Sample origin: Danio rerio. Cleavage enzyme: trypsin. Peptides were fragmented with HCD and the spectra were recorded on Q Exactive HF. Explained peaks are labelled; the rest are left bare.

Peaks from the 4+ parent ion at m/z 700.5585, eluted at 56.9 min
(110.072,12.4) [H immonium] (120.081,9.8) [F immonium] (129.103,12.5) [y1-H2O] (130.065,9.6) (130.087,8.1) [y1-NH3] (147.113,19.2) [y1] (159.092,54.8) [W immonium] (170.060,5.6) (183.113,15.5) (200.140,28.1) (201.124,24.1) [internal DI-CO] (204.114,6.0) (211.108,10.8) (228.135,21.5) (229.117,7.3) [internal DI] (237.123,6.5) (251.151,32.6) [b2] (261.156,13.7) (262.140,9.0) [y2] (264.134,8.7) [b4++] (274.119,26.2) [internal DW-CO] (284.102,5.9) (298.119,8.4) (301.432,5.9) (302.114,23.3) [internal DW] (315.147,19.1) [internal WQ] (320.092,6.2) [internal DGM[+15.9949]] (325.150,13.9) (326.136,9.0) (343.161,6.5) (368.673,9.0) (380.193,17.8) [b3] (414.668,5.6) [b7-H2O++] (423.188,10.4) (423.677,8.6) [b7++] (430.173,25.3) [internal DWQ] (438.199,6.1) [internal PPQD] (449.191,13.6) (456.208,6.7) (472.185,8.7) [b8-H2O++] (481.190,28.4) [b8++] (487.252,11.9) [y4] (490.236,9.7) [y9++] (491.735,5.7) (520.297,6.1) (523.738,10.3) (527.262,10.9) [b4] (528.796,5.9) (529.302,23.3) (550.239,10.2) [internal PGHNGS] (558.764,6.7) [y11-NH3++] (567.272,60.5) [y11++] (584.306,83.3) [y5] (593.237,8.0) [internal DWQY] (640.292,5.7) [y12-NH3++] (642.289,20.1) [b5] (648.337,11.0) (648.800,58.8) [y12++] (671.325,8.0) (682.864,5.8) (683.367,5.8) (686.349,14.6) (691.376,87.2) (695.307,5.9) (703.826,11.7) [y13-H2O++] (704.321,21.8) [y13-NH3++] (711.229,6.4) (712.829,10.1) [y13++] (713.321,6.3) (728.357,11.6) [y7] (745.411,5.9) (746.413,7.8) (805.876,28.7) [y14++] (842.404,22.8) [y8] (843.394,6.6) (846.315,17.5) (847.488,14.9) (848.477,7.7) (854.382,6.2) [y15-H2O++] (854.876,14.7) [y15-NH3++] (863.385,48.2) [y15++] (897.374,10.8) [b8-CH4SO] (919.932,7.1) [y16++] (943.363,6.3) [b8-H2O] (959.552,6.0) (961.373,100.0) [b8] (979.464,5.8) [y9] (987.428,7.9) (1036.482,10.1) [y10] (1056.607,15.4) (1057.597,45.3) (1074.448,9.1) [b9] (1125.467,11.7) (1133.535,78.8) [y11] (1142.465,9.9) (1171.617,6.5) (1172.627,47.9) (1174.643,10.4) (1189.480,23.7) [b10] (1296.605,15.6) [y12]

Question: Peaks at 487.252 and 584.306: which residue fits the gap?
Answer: The observed gap, 97.054, agrees with the residue mass of proline (P), 97.053.

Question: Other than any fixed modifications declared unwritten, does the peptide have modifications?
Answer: Yes, oxidation on M7.

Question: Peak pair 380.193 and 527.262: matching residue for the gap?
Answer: A gap of 147.069 fits phenylalanine (F), residue mass 147.068.

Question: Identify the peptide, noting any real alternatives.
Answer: LHEFDGM[+15.9949]DIDWQYPGHNGSPPQDK 99%

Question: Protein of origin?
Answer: chitinase (chia.1, Q7ZVF1), residues 130 to 153.

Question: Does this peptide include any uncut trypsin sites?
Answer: No missed sites.